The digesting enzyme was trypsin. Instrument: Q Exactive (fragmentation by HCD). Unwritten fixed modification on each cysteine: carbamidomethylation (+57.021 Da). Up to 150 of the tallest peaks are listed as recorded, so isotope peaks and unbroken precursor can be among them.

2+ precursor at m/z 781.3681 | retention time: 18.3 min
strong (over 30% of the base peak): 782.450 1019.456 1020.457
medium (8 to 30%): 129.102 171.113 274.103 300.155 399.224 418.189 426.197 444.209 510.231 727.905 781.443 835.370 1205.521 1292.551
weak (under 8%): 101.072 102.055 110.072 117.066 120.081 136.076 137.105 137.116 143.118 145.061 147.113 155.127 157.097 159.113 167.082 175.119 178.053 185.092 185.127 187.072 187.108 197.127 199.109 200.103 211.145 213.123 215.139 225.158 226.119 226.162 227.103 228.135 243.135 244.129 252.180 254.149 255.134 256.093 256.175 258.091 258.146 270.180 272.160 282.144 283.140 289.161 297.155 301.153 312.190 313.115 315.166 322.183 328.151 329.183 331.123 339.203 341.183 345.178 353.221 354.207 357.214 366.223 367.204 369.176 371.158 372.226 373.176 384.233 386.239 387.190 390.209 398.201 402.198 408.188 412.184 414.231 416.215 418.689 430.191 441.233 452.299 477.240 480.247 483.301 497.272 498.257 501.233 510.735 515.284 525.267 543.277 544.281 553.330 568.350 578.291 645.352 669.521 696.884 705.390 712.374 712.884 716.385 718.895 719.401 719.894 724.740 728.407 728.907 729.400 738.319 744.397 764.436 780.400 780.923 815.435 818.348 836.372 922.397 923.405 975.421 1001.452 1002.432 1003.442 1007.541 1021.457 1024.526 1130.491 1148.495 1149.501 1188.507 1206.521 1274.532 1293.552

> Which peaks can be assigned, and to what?
175.119 -> y1+ +R, 289.161 -> y2+ +N, 390.209 -> y3+ +T, 477.240 -> y4+ +S, 578.291 -> y5+ +T, 738.319 -> y6+ +C, 835.370 -> y7+ +P, 418.189 -> y7++, 922.397 -> y8+ +S, 1019.456 -> y9+ +P, 510.231 -> y9++, 1148.495 -> y10+ +E, 1205.521 -> y11+ +G, 1292.551 -> y12+ +S, 171.113 -> b2+ +LG, 270.180 -> b3+ +V, 357.214 -> b4+ +S, 414.231 -> b5+ +G, 543.277 -> b6+ +E, 818.348 -> y7-NH3+, 1001.452 -> y9-H2O+, 1002.432 -> y9-NH3+, 1130.491 -> y10-H2O+, 1274.532 -> y12-H2O+, 339.203 -> b4-H2O+, 525.267 -> b6-H2O+, 143.118 -> a2+, 386.239 -> a5+, 515.284 -> a6+, 117.066 -> int(SG-CO), 129.102 -> int(GV-CO), 145.061 -> int(SG), 157.097 -> int(GV), 159.113 -> int(VS-CO), 167.082 -> int(PS-H2O), 185.092 -> int(PS), 187.072 -> int(GE), 187.108 -> int(VS), 199.109 -> int(EP-CO), 226.119 -> int(GVS-H2O), 227.103 -> int(EP), 244.129 -> int(GVS), 256.093 -> int(SGE-H2O), 258.091 -> int(PC), 274.103 -> int(SGE), 282.144 -> int(PSP), 371.158 -> int(SGEP), 102.055 -> imm(E), 418.689 -> y7++ iso1, 510.735 -> y9++ iso1, 544.281 -> b6+ iso1, 836.372 -> y7+ iso1, 923.405 -> y8+ iso1, 1003.442 -> y9-NH3+ iso1, 1020.457 -> y9+ iso1, 1021.457 -> y9+ iso2, 1149.501 -> y10+ iso1, 1206.521 -> y11+ iso1, 1293.552 -> y12+ iso1

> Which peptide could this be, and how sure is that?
{"LGVSGEPSPCTSTNR": "99%"}

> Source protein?
Myb/SANT-like DNA-binding domain-containing protein 7 (MSANTD7, A0A1W2PQ72), residues 218 to 232.

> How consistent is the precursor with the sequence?
The calculated m/z comes out at 781.3674, for an error of +0.9 ppm.

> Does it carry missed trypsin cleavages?
No, none.